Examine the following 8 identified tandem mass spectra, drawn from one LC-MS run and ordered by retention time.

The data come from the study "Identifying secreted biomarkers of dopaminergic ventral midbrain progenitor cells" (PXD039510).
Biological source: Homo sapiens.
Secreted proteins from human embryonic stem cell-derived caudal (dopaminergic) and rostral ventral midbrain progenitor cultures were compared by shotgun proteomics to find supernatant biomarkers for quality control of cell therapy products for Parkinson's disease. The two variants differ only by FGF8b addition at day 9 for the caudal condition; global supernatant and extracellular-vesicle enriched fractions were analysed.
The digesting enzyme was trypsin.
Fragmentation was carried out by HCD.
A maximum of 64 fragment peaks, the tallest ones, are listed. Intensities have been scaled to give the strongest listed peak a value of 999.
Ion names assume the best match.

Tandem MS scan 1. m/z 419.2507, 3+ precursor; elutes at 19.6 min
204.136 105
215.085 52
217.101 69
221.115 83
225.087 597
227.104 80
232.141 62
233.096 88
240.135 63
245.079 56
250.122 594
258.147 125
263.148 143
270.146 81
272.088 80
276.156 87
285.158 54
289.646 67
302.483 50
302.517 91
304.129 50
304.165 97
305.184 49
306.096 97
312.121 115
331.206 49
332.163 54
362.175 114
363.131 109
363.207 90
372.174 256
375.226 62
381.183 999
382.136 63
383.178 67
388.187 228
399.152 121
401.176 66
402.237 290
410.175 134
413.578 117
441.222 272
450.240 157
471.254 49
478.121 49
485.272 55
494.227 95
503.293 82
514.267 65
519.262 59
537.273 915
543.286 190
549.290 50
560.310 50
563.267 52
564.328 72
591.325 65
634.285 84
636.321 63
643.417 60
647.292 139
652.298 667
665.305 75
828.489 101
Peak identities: 204.136 (y2), 305.184 (y3), 402.237 (y4), 643.417 (y6), 564.328 (y11^2+), 258.147 (b2), 485.272 (b5), 240.135 (b2-H2O), 413.578 (p-NH3^3+)
Best candidate: KEAVGQLKPTGK (very likely, 85%)

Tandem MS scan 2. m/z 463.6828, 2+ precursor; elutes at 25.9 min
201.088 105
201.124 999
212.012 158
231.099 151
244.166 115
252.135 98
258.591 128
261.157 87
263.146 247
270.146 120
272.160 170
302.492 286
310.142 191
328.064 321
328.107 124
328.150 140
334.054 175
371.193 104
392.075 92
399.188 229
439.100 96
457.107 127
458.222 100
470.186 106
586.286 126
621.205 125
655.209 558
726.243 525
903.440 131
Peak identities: 328.064 (y2), 457.107 (y3), 655.209 (y5), 726.243 (y6), 201.124 (b2), 272.160 (b3), 439.100 (y3-H2O), 244.166 (a3), 231.099 (internal-TE), 252.135 (internal-APT-H2O), 270.146 (internal-APT), 310.142 (internal-PTE-H2O), 328.150 (internal-PTE), 399.188 (internal-APTE)
Best candidate: TVAPTEC[Cysteinyl]S (very likely, 90%)

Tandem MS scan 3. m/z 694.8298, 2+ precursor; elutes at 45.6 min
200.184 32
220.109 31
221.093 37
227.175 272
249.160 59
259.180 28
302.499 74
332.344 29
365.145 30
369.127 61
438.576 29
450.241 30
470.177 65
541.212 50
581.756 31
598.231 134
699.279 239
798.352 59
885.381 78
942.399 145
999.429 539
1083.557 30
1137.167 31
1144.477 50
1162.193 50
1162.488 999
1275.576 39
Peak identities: 369.127 (y2), 470.177 (y3), 541.212 (y4), 598.231 (y5), 699.279 (y6), 798.352 (y7), 885.381 (y8), 942.399 (y9), 999.429 (y10), 1162.488 (y11), 581.756 (y11^2+), 1275.576 (y12), 227.175 (b2), 1144.477 (y11-H2O), 221.093 (internal-YG), 365.145 (internal-YGGS)
Best candidate: IIYGGSVTGATC[Cysteinyl]K (very likely, 90%)

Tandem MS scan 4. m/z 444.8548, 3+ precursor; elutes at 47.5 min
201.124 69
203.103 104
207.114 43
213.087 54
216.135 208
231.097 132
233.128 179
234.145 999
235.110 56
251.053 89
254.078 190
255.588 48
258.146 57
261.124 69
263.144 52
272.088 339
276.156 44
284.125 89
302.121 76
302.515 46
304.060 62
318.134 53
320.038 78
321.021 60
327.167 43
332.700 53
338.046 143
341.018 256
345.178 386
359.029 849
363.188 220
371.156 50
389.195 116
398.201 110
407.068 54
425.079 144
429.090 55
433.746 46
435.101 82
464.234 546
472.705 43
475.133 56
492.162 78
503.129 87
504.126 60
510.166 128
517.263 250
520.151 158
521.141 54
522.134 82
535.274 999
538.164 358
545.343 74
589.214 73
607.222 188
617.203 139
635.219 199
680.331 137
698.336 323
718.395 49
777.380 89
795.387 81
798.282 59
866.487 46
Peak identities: 234.145 (y2), 363.188 (y3), 464.234 (y4), 535.274 (y5), 698.336 (y6), 795.387 (y7), 398.201 (y7^2+), 338.046 (b2), 425.079 (b3), 538.164 (b4), 635.219 (b5), 798.282 (b6), 216.135 (y2-H2O), 345.178 (y3-H2O), 517.263 (y5-H2O), 680.331 (y6-H2O), 777.380 (y7-H2O), 389.195 (y7-H2O^2+), 320.038 (b2-H2O), 407.068 (b3-H2O), 520.151 (b4-H2O), 617.203 (b5-H2O), 510.166 (a4), 607.222 (a5), 201.124 (internal-SL), 203.103 (internal-TE-CO), 213.087 (internal-TE-H2O), 231.097 (internal-TE), 233.128 (internal-PY-CO), 261.124 (internal-PY)
Best candidate: DC[Cysteinyl]SLPYATESK (very likely, 90%)

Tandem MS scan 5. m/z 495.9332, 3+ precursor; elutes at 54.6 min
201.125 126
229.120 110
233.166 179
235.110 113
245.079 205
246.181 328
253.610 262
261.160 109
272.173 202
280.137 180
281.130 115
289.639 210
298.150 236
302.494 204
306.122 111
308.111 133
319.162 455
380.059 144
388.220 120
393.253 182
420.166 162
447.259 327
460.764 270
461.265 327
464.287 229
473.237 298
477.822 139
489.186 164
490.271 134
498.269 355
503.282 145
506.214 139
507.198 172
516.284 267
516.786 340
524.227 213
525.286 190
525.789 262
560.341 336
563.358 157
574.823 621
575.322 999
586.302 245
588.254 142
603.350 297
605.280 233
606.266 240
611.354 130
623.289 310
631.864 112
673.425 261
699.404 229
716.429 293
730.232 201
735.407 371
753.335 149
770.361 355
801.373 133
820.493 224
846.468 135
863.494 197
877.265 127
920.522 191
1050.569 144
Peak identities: 319.162 (y3), 490.271 (y4), 603.350 (y5), 716.429 (y6), 863.494 (y7), 524.227 (b5), 623.289 (b6), 770.361 (b7), 473.237 (y4-NH3), 699.404 (y6-NH3), 846.468 (y7-NH3), 516.786 (y9-NH3^2+), 306.122 (b3-NH3), 420.166 (b4-NH3), 506.214 (b5-H2O), 507.198 (b5-NH3), 253.610 (b5-H2O^2+), 605.280 (b6-H2O), 606.266 (b6-NH3), 753.335 (b7-NH3), 575.322 (b10-H2O^2+), 447.259 (internal-SVFL)
Best candidate: QGHNSVFLIK[Carbamyl]GDK (very likely, 90%)

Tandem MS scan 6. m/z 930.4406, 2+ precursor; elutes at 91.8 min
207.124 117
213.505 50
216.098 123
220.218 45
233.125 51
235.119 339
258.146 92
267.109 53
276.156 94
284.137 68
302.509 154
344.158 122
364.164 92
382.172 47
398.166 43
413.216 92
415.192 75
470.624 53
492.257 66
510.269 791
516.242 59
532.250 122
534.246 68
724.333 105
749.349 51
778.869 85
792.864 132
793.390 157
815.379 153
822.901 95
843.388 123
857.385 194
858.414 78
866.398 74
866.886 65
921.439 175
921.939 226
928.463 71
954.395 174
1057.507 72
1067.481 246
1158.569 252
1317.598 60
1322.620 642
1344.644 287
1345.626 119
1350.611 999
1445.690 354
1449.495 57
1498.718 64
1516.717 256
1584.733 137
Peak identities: 276.156 (y2), 413.216 (y3), 510.269 (y4), 793.390 (y6), 1057.507 (y8), 1158.569 (y9), 1344.644 (y10), 1445.690 (y11), 1516.717 (y12), 822.901 (y13^2+), 858.414 (y14^2+), 216.098 (b3), 344.158 (b4), 415.192 (b5), 516.242 (b6), 954.395 (b9), 1067.481 (b10), 1350.611 (b12), 1584.733 (b14), 792.864 (b14^2+), 857.385 (b15^2+), 258.146 (y2-H2O), 492.257 (y4-H2O), 1498.718 (y12-H2O), 398.166 (b5-NH3), 1322.620 (a12), 921.439 (p-H2O^2+), 921.939 (p-NH3^2+), 207.124 (internal-PH-CO), 235.119 (internal-PH), 267.109 (internal-HE), 364.164 (internal-PHE)
Best candidate: SGAQATWTELPWPHEK and a sodium ion in place of a proton (+21.982 Da), position not fixed by the fragments (very likely, 90%)

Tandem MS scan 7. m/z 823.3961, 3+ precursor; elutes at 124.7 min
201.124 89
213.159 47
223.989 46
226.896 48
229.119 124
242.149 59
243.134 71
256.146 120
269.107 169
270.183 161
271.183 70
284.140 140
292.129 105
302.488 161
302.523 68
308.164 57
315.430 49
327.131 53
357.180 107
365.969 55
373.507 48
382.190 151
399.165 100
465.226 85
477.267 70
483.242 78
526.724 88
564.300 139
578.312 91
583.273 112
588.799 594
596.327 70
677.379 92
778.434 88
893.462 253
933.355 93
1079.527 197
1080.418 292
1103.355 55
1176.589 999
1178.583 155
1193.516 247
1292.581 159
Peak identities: 477.267 (y4), 564.300 (y5), 677.379 (y6), 778.434 (y7), 893.462 (y8), 1079.527 (y9), 1176.589 (y10), 588.799 (y10^2+), 269.107 (b2), 382.190 (b3), 483.242 (b4), 596.327 (b5), 933.355 (b7), 1080.418 (b8), 1193.516 (b9), 1292.581 (b10), 465.226 (b4-H2O), 578.312 (b5-H2O), 201.124 (internal-LS), 213.159 (internal-IV), 256.146 (internal-PW-CO), 284.140 (internal-PW), 399.165 (internal-PWD)
Best candidate: MHITLC[Cysteinyl]DFIVPWDTLSTTQK (very likely, 85%)

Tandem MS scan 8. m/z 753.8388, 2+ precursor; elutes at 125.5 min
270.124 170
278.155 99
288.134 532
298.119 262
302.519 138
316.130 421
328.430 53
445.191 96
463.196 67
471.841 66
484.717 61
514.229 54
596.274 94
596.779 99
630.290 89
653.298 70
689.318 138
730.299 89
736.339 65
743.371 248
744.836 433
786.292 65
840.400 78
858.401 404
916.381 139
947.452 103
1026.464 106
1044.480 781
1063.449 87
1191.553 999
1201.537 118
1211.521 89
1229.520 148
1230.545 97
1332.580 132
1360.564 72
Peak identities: 278.155 (y2), 858.401 (y8), 1044.480 (y9), 1191.553 (y10), 596.274 (y10^2+), 689.318 (y11^2+), 316.130 (b2), 463.196 (b3), 786.292 (b5), 1229.520 (b10), 1360.564 (b11), 840.400 (y8-H2O), 1026.464 (y9-H2O), 514.229 (y9-NH3^2+), 298.119 (b2-H2O), 445.191 (b3-H2O), 1211.521 (b10-H2O), 288.134 (a2), 1201.537 (a10), 744.836 (p-H2O^2+), 596.779 (y10^2+ isotope)
Best candidate: EWFWDLATGTMK + a sodium ion in place of a proton (+21.982 Da) (site open) (very likely, 90%)